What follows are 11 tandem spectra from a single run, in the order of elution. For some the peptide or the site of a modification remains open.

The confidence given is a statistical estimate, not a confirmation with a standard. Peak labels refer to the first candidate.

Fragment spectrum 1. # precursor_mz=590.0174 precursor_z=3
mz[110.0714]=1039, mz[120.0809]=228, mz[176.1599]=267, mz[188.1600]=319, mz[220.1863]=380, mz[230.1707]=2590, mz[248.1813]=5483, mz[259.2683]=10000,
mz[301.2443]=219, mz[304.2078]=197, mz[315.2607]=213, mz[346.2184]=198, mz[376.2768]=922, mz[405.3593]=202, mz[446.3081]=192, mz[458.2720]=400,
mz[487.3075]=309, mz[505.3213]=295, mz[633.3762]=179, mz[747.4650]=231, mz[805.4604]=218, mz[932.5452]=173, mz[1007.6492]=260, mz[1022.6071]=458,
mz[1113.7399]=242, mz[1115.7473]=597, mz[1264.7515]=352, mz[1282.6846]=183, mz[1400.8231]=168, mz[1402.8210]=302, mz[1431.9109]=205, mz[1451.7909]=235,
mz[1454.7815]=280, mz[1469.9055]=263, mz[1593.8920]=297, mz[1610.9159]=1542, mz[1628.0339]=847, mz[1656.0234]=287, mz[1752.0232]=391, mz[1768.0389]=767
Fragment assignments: y1 = 376.2768; y2 = 505.3213; y2-H2O = 487.3075; a1 = 301.2443; precursor = 1768.0389; immonium F = 120.0809; tag ion = 230.1707
Leading candidate: (+229.16)-VK(+229.16)W(+15.99)FNNEK(+229.16)
Confidence in the match: 35%
Neutral mass: 1767.030 Da

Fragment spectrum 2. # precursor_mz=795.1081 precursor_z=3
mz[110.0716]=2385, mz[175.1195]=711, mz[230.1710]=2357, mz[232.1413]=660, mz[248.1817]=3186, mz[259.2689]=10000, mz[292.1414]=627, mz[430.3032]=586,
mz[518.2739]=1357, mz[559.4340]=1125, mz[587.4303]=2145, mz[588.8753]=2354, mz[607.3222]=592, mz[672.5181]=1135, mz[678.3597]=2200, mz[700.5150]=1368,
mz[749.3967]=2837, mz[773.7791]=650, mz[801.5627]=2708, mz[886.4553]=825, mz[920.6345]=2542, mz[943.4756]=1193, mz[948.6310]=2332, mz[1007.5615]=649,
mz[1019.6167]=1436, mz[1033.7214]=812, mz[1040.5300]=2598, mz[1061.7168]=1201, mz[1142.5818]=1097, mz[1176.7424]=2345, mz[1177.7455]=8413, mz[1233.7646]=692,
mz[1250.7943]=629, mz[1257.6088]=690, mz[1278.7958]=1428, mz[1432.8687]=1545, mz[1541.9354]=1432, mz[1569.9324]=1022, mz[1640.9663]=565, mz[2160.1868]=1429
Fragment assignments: y1 = 175.1195; b1 = 587.4303; b2 = 700.5150; b3 = 801.5627; b4 = 948.6310; b5 = 1061.7168; b6 = 1176.7424; b6++ = 588.8753; y5-CH4SO = 607.3222; y6-CH4SO = 678.3597; y7-CH4SO = 749.3967; y8-CH4SO = 886.4553; y9-CH4SO = 943.4756; y10-CH4SO = 1040.5300; a1 = 559.4340; a2 = 672.5181; a4 = 920.6345; a5 = 1033.7214; int. PGH = 292.1414; immonium H = 110.0716; tag ion = 230.1710; b6 isotope = 1177.7455
Leading candidate: (+229.16)-K(+229.16)ITFLDTPGHAAFTTM(+15.99)R as its M+2 isotope
Confidence in the match: 60%
Next best: (+229.16)-K(+229.16)ITFLDTP(+15.99)GHAAFTTMR as its M+2 isotope 20%
Positional isomers that this scan does not fully resolve.
Organism: Bacillus subtilis | Neutral mass: 2382.302 Da (M+2 peak)

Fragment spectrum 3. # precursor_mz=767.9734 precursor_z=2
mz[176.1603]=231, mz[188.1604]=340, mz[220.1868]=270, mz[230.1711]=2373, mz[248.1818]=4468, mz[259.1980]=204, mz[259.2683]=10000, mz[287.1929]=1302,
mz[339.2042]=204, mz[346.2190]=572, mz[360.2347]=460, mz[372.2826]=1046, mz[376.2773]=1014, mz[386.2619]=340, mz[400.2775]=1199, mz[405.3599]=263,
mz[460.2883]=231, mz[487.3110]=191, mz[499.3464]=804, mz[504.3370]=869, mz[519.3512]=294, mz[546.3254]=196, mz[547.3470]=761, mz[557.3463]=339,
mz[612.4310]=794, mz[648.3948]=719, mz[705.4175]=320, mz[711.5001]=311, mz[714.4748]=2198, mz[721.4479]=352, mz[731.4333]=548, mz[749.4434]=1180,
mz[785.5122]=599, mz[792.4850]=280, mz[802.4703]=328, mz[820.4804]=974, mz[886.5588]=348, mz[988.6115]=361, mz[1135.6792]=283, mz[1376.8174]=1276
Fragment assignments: y1 = 376.2773; y2 = 504.3370; y4 = 714.4748; y5 = 785.5122; y6 = 886.5588; b1 = 287.1929; b2 = 400.2775; b3 = 547.3470; b4 = 648.3948; b5 = 749.4434; b6 = 820.4804; y2-NH3 = 487.3110; b5-H2O = 731.4333; b6-H2O = 802.4703; a1 = 259.1980; a2 = 372.2826; a3 = 519.3512; a5 = 721.4479; a6 = 792.4850; int. PIQ = 339.2042; tag ion = 230.1711
Leading candidate: (+229.16)-GIFTTAPIQK(+229.16) as its M+1 isotope
Confidence in the match: 99%
Backbone bonds with an ion: 8 of 9 | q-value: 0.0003 | Organism: Bacillus subtilis | Neutral mass: 1533.932 Da (M+1 peak)

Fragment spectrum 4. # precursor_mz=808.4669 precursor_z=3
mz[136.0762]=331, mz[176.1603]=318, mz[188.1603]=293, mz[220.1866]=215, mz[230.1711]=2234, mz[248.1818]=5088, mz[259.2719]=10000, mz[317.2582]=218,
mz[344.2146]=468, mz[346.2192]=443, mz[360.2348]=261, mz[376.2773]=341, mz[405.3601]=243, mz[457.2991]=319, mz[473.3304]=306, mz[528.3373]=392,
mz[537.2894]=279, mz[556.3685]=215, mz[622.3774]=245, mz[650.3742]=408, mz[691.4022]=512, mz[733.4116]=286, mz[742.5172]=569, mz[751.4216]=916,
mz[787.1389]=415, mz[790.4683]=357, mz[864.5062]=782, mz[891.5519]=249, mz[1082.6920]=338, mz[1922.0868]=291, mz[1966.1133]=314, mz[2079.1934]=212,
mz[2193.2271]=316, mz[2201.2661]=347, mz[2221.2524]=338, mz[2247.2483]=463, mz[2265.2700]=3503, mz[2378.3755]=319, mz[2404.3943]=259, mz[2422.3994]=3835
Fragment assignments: y4 = 742.5172; b3 = 537.2894; b4 = 650.3742; b5 = 751.4216; b6 = 864.5062; y8-CH4SO = 1082.6920; b5-H2O = 733.4116; a4 = 622.3774; precursor = 2422.3994; immonium Y = 136.0762; tag ion = 230.1711
Leading candidate: (+229.16)-YSGITLINNAGM(+15.99)VTPIK(+229.16)R as its M+1 isotope
Confidence in the match: 80%
Next best: (+229.16)-YSGITLIN(+0.98)NAGM(+15.99)VTPIK(+229.16)R 5%
The extra dalton could be deamidation or an isotope peak.
Organism: Bacillus subtilis | Neutral mass: 2422.379 Da (M+1 peak)

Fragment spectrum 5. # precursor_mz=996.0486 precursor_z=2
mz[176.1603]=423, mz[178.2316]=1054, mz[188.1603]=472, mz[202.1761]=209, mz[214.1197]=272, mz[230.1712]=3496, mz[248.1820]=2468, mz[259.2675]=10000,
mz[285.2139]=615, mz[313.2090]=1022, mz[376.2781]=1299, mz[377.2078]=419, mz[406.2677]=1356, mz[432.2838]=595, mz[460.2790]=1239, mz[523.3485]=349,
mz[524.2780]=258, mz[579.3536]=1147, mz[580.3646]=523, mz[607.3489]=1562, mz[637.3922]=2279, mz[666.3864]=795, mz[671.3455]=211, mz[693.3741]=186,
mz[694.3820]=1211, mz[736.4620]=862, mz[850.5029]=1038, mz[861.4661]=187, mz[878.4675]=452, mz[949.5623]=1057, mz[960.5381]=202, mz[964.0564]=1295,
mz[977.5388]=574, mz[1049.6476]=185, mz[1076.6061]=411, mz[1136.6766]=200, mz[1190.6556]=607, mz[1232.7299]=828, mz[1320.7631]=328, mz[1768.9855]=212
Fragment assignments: y1 = 376.2781; y2 = 523.3485; y3 = 580.3646; y4 = 637.3922; y5 = 736.4620; y6 = 850.5029; y7 = 949.5623; y10 = 1232.7299; b1 = 377.2078; b2 = 524.2780; b3 = 671.3455; b2-CH4SO = 460.2790; b3-CH4SO = 607.3489; b4-CH4SO = 694.3820; b6-CH4SO = 878.4675; b7-CH4SO = 977.5388; b8-CH4SO = 1076.6061; b9-CH4SO = 1190.6556; int. VGG = 214.1197; tag ion = 230.1712
Leading candidate: (+229.16)-M(+15.99)FFSPSVVNVGGFK(+229.16) as its M+1 isotope
Confidence in the match: 99%
Backbone bonds with an ion: 11 of 13 | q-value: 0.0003 | Organism: Bacillus subtilis | Neutral mass: 1990.083 Da (M+1 peak)

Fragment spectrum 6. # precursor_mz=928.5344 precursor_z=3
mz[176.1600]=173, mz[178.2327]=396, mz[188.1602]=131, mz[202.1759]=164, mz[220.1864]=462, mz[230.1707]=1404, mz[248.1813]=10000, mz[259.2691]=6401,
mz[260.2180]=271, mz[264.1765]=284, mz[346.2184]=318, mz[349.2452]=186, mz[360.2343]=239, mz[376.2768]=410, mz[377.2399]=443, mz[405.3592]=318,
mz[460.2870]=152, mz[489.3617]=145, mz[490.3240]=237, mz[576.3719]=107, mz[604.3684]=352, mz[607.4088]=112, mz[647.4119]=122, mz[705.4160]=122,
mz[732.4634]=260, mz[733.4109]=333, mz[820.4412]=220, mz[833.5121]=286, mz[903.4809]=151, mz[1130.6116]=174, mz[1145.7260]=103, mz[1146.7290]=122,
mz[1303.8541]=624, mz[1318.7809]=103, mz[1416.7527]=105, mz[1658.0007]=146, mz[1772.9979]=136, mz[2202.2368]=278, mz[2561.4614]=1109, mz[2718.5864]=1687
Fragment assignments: y1 = 376.2768; y2 = 489.3617; y4 = 732.4634; y5 = 833.5121; y7 = 1303.8541; b1 = 377.2399; b2 = 490.3240; b3 = 604.3684; b4 = 733.4109; b5 = 820.4412; b6-CH4SO = 903.4809; b8-CH4SO = 1130.6116; b12-CH4SO = 1772.9979; a1 = 349.2452; a3 = 576.3719; a4 = 705.4160; tag ion = 230.1707
Leading candidate: (+229.16)-FLNESM(+15.99)VQLGDK(+229.16)LTGWLK(+229.16) as its M+1 isotope
Confidence in the match: 90%
Backbone bonds with an ion: 10 of 17 | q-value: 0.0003 | Organism: Bacillus subtilis | Neutral mass: 2782.581 Da (M+1 peak)

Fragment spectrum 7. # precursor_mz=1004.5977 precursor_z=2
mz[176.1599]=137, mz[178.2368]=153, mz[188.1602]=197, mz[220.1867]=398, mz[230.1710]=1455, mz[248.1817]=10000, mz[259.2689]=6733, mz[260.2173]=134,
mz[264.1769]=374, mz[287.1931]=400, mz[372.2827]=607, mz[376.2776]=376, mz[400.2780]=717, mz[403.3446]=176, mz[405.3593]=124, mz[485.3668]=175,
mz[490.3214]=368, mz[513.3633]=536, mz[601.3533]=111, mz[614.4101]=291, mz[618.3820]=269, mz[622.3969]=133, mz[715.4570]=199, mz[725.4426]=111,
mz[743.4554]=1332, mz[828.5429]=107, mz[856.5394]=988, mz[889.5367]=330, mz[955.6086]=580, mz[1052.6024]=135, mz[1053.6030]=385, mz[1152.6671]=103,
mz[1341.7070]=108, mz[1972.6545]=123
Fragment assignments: y1 = 376.2776; y2 = 490.3214; y3 = 618.3820; y6 = 889.5367; y7 = 1052.6024; b1 = 287.1931; b2 = 400.2780; b3 = 513.3633; b4 = 614.4101; b5 = 743.4554; b6 = 856.5394; b7 = 955.6086; y3-NH3 = 601.3533; b5-H2O = 725.4426; a2 = 372.2827; a3 = 485.3668; a5 = 715.4570; a6 = 828.5429; tag ion = 230.1710; y7 isotope = 1053.6030
Leading candidate: (+229.16)-GLLTELVYGTLQNK(+229.16) as its M+1 isotope
Confidence in the match: 99%
Backbone bonds with an ion: 11 of 13 | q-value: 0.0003 | Organism: Bacillus subtilis | Neutral mass: 2007.181 Da (M+1 peak)

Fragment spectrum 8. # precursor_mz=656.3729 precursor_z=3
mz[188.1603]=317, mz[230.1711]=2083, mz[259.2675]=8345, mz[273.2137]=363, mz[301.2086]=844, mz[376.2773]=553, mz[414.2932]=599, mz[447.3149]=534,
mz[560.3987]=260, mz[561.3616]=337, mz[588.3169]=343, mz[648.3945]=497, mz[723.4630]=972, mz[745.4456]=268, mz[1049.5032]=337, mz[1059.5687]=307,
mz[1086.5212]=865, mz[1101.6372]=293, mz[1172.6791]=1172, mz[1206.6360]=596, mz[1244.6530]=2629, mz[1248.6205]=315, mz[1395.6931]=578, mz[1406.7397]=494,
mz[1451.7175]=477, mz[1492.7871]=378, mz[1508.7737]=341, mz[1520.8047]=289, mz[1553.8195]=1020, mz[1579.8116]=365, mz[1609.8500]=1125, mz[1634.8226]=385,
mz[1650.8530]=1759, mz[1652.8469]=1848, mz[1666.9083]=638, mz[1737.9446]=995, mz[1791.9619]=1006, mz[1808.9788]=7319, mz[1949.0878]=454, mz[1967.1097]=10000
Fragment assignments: y1 = 376.2773; y2 = 447.3149; y3 = 560.3987; y4 = 723.4630; y7 = 1059.5687; y8 = 1206.6360; y11 = 1553.8195; y12 = 1666.9083; b1 = 301.2086; b2 = 414.2932; b3 = 561.3616; b4 = 648.3945; b9 = 1244.6530; b11 = 1520.8047; a1 = 273.2137; precursor = 1967.1097; tag ion = 230.1711
Leading candidate: (+229.16)-ALFSIFAQDYLAK(+229.16) with a sodium ion in place of a proton (+21.982 Da) (unlocalised)
Confidence in the match: 90%
Organism: Bacillus subtilis | Neutral mass: 1966.097 Da

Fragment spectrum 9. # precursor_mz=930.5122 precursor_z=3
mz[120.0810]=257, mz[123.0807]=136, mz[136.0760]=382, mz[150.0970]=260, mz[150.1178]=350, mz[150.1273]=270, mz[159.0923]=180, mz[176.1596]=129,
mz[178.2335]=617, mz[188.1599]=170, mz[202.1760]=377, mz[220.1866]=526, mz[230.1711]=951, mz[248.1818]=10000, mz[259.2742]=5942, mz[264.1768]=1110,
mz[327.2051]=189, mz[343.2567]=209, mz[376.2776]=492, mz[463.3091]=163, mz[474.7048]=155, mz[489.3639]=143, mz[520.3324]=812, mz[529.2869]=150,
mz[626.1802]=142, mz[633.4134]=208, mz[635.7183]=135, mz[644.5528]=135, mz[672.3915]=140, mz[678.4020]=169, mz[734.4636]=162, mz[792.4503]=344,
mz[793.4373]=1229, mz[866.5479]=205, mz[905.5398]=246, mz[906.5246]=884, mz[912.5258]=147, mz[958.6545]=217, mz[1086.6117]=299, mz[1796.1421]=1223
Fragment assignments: y1 = 376.2776; y2 = 463.3091; y3 = 520.3324; y4 = 633.4134; y5 = 734.4636; b1 = 343.2567; b4 = 678.4020; b5 = 793.4373; b6 = 906.5246; b8-H2O = 1086.6117; immonium F = 120.0810; immonium Y = 136.0760; immonium W = 159.0923; tag ion = 230.1711
Leading candidate: (+229.16)-LYTAN(+0.98)IPTYPSGLWTFTIGSK(+229.16)
Confidence in the match: 90%
Backbone bonds with an ion: 9 of 20 | Organism: Bacillus subtilis | Neutral mass: 2788.515 Da

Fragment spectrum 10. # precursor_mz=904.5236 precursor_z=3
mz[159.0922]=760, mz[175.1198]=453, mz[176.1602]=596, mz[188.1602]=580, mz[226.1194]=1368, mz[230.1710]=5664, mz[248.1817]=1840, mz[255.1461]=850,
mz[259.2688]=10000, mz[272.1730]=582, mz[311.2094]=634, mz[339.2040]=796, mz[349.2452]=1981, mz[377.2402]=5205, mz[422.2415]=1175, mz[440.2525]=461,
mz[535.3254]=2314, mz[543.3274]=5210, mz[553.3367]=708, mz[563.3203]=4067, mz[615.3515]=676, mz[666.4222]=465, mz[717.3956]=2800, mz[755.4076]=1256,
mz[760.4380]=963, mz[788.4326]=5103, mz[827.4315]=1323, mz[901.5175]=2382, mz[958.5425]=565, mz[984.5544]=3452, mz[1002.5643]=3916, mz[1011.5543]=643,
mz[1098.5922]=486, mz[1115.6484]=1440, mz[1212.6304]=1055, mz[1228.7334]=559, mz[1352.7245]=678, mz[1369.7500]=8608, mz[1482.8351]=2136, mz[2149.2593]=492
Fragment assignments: y1 = 175.1198; y2 = 272.1730; y5 = 543.3274; y7 = 755.4076; y10 = 1369.7500; y11 = 1482.8351; b1 = 377.2402; b2 = 563.3203; b4 = 717.3956; b5 = 788.4326; b6 = 901.5175; b7 = 1002.5643; b8 = 1115.6484; b9 = 1228.7334; y2-NH3 = 255.1461; y10-NH3 = 1352.7245; b7-H2O = 984.5544; a1 = 349.2452; a2 = 535.3254; a5 = 760.4380; int. PGA = 226.1194; int. PGAL = 339.2040; int. PGALT = 440.2525; int. PGALTL = 553.3367; int. PC(+57.02)K(+229.16) = 615.3515; int. PC(+57.02)K(+229.16)PD = 827.4315; immonium W = 159.0922; tag ion = 230.1710
Leading candidate: (+229.16)-FWPGALTLILPC(+57.02)K(+229.16)PDALSPR as its M+1 isotope
Confidence in the match: 99%
Backbone bonds with an ion: 13 of 19 | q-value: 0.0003 | Organism: Bacillus subtilis | Neutral mass: 2710.549 Da (M+1 peak)

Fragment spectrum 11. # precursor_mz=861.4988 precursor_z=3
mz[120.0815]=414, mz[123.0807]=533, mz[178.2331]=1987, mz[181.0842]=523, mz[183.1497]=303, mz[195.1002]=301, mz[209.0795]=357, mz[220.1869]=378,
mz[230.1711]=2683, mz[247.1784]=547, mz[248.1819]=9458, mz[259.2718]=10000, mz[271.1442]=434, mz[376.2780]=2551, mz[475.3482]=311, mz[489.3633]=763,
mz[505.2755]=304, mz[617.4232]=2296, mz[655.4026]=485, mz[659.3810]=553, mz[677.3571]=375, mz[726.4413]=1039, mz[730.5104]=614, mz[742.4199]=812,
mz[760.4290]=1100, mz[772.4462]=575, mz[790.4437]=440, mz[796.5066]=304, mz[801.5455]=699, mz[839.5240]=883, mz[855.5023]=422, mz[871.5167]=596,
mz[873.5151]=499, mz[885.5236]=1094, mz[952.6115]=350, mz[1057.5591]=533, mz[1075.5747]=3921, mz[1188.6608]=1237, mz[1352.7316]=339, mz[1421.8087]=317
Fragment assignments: y1 = 376.2780; y2 = 489.3633; y4 = 617.4232; y5 = 730.5104; y6 = 801.5455; b4 = 659.3810; b5 = 760.4290; b6 = 873.5151; b8 = 1075.5747; b9 = 1188.6608; b5-H2O = 742.4199; b8-H2O = 1057.5591; tag ion = 230.1711
Leading candidate: (+229.16)-VC(+57.02)VATLSDIYSGITAAIGALK(+229.16) as its M+1 isotope
Confidence in the match: 99%
Backbone bonds with an ion: 10 of 20 | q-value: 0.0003 | Organism: Bacillus subtilis | Neutral mass: 2581.475 Da (M+1 peak)

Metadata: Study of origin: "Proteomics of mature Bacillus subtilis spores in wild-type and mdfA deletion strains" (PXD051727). Origin (species): Bacillus subtilis PY79. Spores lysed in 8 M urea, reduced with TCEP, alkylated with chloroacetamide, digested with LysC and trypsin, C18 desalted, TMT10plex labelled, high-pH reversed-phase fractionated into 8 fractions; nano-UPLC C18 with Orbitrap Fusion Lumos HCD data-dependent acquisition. Sample conditions: strain: PY79; material: mature spores; extract: high pH reversed-phase peptide fraction; fraction: 8. Digested with trypsin.